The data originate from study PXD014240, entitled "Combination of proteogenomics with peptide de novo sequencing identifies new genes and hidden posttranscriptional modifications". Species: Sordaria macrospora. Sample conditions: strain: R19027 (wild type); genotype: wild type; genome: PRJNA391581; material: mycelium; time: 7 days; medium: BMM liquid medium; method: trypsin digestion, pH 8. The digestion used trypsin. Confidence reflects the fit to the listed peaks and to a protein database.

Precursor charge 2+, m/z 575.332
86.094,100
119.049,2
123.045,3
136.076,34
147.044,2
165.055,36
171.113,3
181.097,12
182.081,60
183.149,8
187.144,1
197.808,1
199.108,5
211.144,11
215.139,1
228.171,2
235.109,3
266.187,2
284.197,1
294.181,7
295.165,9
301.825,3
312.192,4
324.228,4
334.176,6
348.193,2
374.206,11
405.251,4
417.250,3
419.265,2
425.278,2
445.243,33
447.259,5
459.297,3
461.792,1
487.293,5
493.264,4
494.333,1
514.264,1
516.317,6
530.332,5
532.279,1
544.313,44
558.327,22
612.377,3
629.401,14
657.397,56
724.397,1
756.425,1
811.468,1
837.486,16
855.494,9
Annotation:
86.094: L/I immonium
136.076: Y immonium
171.113: internal-AV
181.097: internal-PT-H2O
182.081: y1
183.149: a2
187.144: internal-TI-CO
199.108: internal-PT
211.144: b2
215.139: internal-TI
235.109: internal-YA
294.181: internal-PTI-H2O
295.165: y2
312.192: internal-PTI
324.228: b3
334.176: internal-YAV
348.193: internal-IYA
374.206: internal-PIY
445.243: internal-PIYA
447.259: internal-IYAV
459.297: a4
487.293: b4
493.264: y4
530.332: a5
544.313: internal-PIYAV
558.327: b5
629.401: a6
657.397: b6
837.486: b8-H2O
855.494: b8
Top hit: LPIYAVPTIY
Est. probability: 0.99
Modified residues: none
Source protein: Alpha-aminoadipate reductase (SMACR_01210, A0A8S8ZNX2)
Species: Sordaria macrospora
Termini: one end was not made by the enzyme
Order not shown by the fragments: L1-P2, P7-T8